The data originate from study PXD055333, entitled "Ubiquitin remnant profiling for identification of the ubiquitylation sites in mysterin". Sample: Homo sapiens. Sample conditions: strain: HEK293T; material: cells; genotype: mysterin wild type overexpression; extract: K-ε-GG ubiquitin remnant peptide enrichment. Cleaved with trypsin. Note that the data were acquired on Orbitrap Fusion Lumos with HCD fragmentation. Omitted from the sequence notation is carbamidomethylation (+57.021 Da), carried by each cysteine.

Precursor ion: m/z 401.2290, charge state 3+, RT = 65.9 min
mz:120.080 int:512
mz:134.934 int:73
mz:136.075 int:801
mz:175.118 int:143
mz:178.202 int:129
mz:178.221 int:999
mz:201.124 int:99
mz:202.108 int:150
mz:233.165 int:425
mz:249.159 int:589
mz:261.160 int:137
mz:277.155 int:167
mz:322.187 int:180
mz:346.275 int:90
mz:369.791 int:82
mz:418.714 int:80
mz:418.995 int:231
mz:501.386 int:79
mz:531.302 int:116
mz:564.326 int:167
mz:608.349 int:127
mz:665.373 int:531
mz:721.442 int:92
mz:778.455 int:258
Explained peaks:
175.118	y1
322.187	y2
564.326	y3
665.373	y4
778.455	y5
277.155	b2
249.159	a2
233.165	int IF-CO
261.160	int IF
120.080	imm. F
136.075	imm. Y
Top hit: YIFLTK[GG]FR
Est. probability: 0.99
Chemical formula: C59H88N14O13
Calculated monoisotopic mass: 1200.6655 Da
Precursor error: -0.3 ppm
Explained intensity: 62%
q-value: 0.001
Order not fixed by the main ion series: Y1-I2